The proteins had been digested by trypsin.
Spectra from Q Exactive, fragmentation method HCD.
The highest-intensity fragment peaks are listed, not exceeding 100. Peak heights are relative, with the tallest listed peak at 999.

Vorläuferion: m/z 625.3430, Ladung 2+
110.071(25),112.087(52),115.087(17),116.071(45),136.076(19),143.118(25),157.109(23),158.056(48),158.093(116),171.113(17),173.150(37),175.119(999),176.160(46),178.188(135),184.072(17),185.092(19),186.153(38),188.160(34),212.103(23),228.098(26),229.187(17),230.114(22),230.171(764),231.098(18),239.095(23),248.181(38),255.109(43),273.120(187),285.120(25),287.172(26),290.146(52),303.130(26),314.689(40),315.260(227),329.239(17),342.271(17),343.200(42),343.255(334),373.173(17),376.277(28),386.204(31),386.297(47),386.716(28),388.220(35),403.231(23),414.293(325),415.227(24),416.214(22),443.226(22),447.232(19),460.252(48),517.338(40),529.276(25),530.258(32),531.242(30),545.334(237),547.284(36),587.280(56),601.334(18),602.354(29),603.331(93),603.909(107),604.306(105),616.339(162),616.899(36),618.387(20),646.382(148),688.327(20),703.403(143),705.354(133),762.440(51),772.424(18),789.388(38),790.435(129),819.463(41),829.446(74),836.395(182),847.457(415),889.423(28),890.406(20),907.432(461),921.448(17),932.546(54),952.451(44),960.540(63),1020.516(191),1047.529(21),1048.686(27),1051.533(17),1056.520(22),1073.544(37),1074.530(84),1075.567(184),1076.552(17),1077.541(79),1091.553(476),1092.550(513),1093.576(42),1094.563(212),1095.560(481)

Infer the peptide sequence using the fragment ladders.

Since the precursor at m/z 625.3430 has charge 2+, its neutral mass is 1248.671 Da.

y-ion ladder, read starting at the C-terminus, from H2O plus a proton (19.018):
y1 175.119: +156.101 = R
y2 290.146: +115.027 = D
y3 403.231: +113.085 = L/I
y4 460.252: +57.021 = G
y5 547.284: +87.032 = S
y6 604.306: +57.022 = G
y7 705.354: +101.048 = T
y8 836.395: +131.041 = M
y9 907.432: +71.037 = A
From the final y ion to the whole peptide (MH+): 342.25 = L/I with the terminal +229.16

b ions in order from the N-terminus, measured from a proton (1.007):
b1 343.255: +342.248 = L/I with the terminal +229.16
b2 414.293: +71.038 = A
b3 545.334: +131.041 = M
b4 646.382: +101.048 = T
b5 703.403: +57.021 = G
b6 790.435: +87.032 = S
b7 847.457: +57.022 = G
b8 960.540: +113.083 = L/I
b9 1075.567: +115.027 = D
Mass difference, last b ion to MH+ minus H2O: 156.10 = R

The matching peptide is (tmt)-LAMTGSGIDR; 1248.670 Da is its calculated mass. Telling L from I takes more than these masses.

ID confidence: 99%
Peak assignments:
112.087: immonium R-17
143.118: internal-GI-28
157.109: y1-18
158.093: y1-17
171.113: internal-GI
175.119: y1
230.171: tag ion
273.120: y2-17
290.146: y2
303.130: internal-TGSG
315.260: a1
343.255: b1
373.173: internal-SGID
386.204: y3-17
386.297: a2
403.231: y3
414.293: b2
443.226: y4-17
460.252: y4
517.338: a3
529.276: y5-18
530.258: y5-17
545.334: b3
547.284: y5
587.280: y6-17
604.306: y6
616.339: p-18(2+)
618.387: a4
646.382: b4
688.327: y7-17
703.403: b5
705.354: y7
762.440: a6
772.424: b6-18
790.435: b6
819.463: a7
829.446: b7-18
836.395: y8
847.457: b7
889.423: y9-18
890.406: y9-17
907.432: y9
932.546: a8
960.540: b8
1075.567: b9